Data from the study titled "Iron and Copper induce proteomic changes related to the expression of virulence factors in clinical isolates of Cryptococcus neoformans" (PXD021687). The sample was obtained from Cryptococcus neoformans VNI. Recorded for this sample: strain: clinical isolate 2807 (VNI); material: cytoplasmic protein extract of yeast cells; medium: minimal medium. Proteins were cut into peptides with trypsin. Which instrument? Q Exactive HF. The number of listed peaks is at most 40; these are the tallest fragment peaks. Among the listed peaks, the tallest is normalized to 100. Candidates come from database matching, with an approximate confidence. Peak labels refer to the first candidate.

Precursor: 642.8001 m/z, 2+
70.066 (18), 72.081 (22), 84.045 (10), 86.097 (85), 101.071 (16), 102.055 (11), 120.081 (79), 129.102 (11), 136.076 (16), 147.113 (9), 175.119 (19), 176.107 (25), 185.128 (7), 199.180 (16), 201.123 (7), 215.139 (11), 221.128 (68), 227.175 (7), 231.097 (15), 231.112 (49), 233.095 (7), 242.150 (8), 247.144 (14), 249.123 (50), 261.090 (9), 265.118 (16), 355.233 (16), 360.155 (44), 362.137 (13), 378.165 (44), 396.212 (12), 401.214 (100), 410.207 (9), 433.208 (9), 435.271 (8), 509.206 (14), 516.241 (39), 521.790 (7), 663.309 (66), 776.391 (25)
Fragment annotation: 70.066 (immonium P), 84.045 (immonium E-18), 86.097 (immonium L/I), 102.055 (immonium E), 120.081 (immonium F), 175.119 (y1), 221.128 (a2), 231.097 (internal TE), 231.112 (b2-18), 233.095 (internal EM-28), 249.123 (b2), 261.090 (internal EM), 360.155 (b3-18), 362.137 (internal TEM), 378.165 (b3), 401.214 (y3), 509.206 (b4), 516.241 (y4), 663.309 (y5), 776.391 (y6)
First choice: FTEMLFDPER (99%)
Calculated mass: 1283.5856 Da
Precursor mass error: +0.0 ppm
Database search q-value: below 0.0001
From protein: 53 kDa brg1-associated factor b (CNAG_04048, J9VHA2)
Residues: 334-343
Species: Cryptococcus neoformans
Observed mass: 1283.586 Da
Residues the ladder does not order: F1-T2, P8-E9